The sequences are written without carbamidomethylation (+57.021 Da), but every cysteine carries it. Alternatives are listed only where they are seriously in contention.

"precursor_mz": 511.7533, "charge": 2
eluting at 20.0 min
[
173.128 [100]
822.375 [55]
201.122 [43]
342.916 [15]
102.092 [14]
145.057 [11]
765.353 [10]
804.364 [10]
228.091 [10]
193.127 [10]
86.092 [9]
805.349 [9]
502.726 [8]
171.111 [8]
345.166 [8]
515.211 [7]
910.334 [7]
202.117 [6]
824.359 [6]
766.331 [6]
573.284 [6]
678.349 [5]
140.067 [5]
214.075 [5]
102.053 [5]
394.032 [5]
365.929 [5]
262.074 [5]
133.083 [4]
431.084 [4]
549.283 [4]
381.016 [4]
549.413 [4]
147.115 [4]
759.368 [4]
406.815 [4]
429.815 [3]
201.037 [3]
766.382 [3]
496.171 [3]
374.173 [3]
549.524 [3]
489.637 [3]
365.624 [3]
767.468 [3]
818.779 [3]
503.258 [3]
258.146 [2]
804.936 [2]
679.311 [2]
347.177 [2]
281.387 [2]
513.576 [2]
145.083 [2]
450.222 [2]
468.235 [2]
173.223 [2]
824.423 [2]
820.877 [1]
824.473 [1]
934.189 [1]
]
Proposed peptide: SLGSEVSTDK, probability 0.99
PTMs: none
Chemical formula: C41H71N11O19
Mass error: -0.7 ppm
Share of listed intensity explained: 54%
Bonds covered: 6 of 9
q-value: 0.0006
Taxon: Haloferax mediterranei
Neutral mass: 1021.492 Da
Peak assignments:
- 102.053: imm. E
- 147.115: y1
- 171.111: internal LG
- 173.128: a2
- 201.122: b2
- 258.146: b3
- 374.173: y7-18^2
- 450.222: y4
- 468.235: y9^2
- 549.283: y5
- 573.284: b6
- 765.353: y7
- 804.364: y8-18
- 805.349: y8-17
- 822.375: y8

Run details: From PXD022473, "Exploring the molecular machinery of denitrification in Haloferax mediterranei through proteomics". Sample origin: Haloferax mediterranei ATCC 33500. Experimental condition: strain: R-4 (ATCC 33500); material: membrane fraction (detergent micelles); genotype: wild type; treatment: anaerobic with 50 mM nitrate (denitrifying); time: 6 days anaerobic incubation; medium: 20% salt water with 0.5% yeast extract; extract: Triton X-100 solubilised membrane proteins; method: reversed-phase peptide LC, positive ESI QTOF, Auto MS/MS. Proteolysis was carried out with trypsin. The spectra were recorded with CID fragmentation.